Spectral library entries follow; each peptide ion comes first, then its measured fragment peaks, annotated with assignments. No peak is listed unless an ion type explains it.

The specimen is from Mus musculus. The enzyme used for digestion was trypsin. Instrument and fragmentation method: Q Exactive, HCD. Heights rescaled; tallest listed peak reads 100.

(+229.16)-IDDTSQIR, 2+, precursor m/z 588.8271
101.071	9	Imm-Q
112.087	5	Imm-R-17
158.092	17	y1-17
175.119	53	y1
216.098	4	int SQ
230.170	100	tag ion
271.177	12	y2-17
288.203	6	y2
315.259	24	a1
343.254	22	b1
458.281	29	b2
503.293	6	y4
573.308	50	b3
579.819	4	p-18^2
586.330	4	y5-18
604.341	56	y5
646.359	4	a4
656.345	5	b4-18
674.355	17	b4
719.367	18	y6
733.392	3	a5
743.379	7	b5-18
761.388	11	b5
861.453	7	a6
871.435	7	b6-18
889.445	18	b6
Confidence: very high, 98%

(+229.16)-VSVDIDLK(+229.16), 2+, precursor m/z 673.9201
230.170	100	tag ion
301.244	18	a1
329.239	21	b1
376.276	38	y1
398.261	3	b2-18
416.271	13	b2
487.345	3	a3
489.360	47	y2
515.340	4	b3
604.387	7	y3
630.367	29	b4
717.471	11	y4
743.451	4	b5
832.499	4	y5
858.478	20	b6
931.567	2	y6
971.564	3	b7
1018.602	7	y7
Confidence: very high, 99%

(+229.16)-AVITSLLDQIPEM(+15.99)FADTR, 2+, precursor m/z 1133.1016
112.087	3	Imm-R-17
120.081	4	Imm-F
158.092	8	y1-17
175.119	17	y1
199.107	3	int PE-28
227.103	6	int PE
230.170	59	tag ion
258.156	2	y2-18
259.140	8	y2-17
273.212	27	a1
276.167	100	y2
301.207	69	b1
372.281	24	a2
400.276	71	b2
485.365	8	a3
513.360	33	b3
586.413	2	a4
596.396	4	b4-18
609.296	3	y5
614.407	17	b4
673.445	2	a5
683.429	14	b5-18
692.337	7	y6-64
701.440	16	b5
786.529	4	a6
796.513	11	b6-18
814.523	11	b6
918.432	18	y8-64
927.606	8	b7
982.430	2	y8
1031.518	3	y9-64
1042.634	18	b8
1101.104	7	p-64^2
1159.574	7	y10-64
1170.695	9	b9
1274.600	4	y11-64
1283.782	4	b10
1387.678	3	y12-64
1801.925	2	y16-64
Confidence: very high, 99%